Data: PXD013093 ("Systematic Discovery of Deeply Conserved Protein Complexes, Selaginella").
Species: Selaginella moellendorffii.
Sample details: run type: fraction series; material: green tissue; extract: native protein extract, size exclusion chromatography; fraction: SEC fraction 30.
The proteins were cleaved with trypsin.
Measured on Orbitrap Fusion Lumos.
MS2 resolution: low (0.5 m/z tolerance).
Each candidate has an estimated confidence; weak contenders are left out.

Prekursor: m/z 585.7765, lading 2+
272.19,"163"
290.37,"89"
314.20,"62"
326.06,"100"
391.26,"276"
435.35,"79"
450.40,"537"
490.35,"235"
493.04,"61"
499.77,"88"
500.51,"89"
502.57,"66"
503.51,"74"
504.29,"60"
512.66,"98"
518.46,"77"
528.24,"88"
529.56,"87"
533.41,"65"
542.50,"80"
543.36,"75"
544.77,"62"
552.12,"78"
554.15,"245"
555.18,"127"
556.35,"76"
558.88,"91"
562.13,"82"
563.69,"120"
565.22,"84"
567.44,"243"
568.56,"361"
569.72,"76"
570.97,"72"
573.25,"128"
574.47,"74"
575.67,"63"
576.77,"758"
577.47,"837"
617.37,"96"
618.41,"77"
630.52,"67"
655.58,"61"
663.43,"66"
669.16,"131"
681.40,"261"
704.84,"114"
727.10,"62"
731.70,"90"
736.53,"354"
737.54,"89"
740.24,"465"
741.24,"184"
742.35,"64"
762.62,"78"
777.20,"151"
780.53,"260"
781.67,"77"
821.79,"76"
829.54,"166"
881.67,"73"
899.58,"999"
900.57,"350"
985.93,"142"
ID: DGVYM(+15.99)VVTDR (prob. 99%)
Calculated monoisotopic mass: 1169.5387 Da
Mass error: -0.2 ppm
Bonds covered: 6 of 9
Measured neutral mass: 1169.538 Da
Residues the ladder does not order: D1-G2, M5-V6, D9-R10
Marked peaks: 899.58 = y7 | 576.77 = prec-H2O++ | 450.40 = y7++ | 736.53 = y6 | 900.57 = y7 iso1 | 391.26 = y3 | 681.40 = b6 | 780.53 = b7 | 490.35 = y4 | 272.19 = b3 | 290.37 = y2 | 737.54 = y6 iso1 | 499.77 = y8++ | 435.35 = b4 | 781.67 = b7 iso1 | 663.43 = b6-H2O